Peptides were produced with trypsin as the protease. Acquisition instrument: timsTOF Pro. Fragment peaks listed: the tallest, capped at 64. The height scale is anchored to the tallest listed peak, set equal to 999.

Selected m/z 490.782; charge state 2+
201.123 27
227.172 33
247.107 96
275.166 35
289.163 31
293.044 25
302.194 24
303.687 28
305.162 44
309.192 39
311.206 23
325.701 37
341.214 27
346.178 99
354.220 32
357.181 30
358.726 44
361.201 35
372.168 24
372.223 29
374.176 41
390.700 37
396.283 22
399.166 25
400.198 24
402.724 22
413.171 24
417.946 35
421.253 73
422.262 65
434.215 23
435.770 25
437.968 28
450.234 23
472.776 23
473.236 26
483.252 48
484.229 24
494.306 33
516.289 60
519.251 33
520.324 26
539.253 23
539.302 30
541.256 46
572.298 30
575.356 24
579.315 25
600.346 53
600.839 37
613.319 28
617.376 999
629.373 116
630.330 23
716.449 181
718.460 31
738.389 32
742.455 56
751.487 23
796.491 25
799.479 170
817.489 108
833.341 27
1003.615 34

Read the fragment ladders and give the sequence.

At charge 2+, a precursor m/z of 490.782 gives a neutral mass of 979.549 Da.

Here is the y series, read from the C-terminus and starting from water plus a proton (19.018):
y? 421.253: +402.235 = an unread stretch
y? 520.324: +99.071 = V
y? 617.376: +97.052 = P
y? 716.449: +99.073 = V
y? 817.489: +101.040 = T
Last y ion to MH+: 163.07 = Y

These steps get as far as YTVPV<gap 402.235>, leaving the gaps open.

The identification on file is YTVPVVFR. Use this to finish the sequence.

- VFR: calculated 402.238, observed 402.235
The whole peptide comes to 979.549 Da, against 979.549 measured.

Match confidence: 0.99
Assignments:
617.376 y5
716.449 y6
799.479 y7-H2O
817.489 y7
346.178 b3-H2O
247.107 b2-H2O
421.253 y3
600.346 y5-NH3
358.726 y6++
305.162 y2-NH3
309.192 y5++
201.123 internal TV
520.324 y4